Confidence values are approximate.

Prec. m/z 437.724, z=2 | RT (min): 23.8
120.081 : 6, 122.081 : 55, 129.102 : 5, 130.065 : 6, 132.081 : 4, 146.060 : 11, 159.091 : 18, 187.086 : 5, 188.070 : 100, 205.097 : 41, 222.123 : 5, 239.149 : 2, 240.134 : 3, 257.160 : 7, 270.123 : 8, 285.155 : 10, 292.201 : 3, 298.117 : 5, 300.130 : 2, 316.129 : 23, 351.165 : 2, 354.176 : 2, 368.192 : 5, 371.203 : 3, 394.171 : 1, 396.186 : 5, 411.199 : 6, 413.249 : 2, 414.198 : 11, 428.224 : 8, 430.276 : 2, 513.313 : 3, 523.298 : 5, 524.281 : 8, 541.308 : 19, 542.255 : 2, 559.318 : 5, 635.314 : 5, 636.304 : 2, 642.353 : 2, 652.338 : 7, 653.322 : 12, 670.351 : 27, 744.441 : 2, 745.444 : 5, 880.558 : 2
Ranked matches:
#1 KQNGLEW [0.99]
PTMs: none; Chemical formula: C39H59N11O12; Source protein: CCDC113/CCDC96 coiled-coil domain-containing protein (SS50377_15633, V6LLI6); Position in protein: 338-344; Residues the ladder does not order: K1-Q2
Ion assignments:
ion	m/z
y1	205.097
b2	257.160
b3	371.203
b4	428.224
b5	541.308
b6	670.351
y1-H2O	187.086
y2-H2O	316.129
b2-H2O	239.149
b2-NH3	240.134
b3-NH3	354.176
b4-NH3	411.199
b5-H2O	523.298
b5-NH3	524.281
b6-H2O	652.338
b6-NH3	653.322
a5	513.313
a6	642.353
int. NGL	285.155
int. QNG	300.130
int. NGLE	414.198
immonium W	159.091

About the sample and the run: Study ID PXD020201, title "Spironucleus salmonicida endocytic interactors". Organism of origin: Spironucleus salmonicida. Sample conditions: extract: native anti-HA co-immunoprecipitation eluate. Cleavage enzyme: trypsin. The instrument was Orbitrap Fusion Lumos.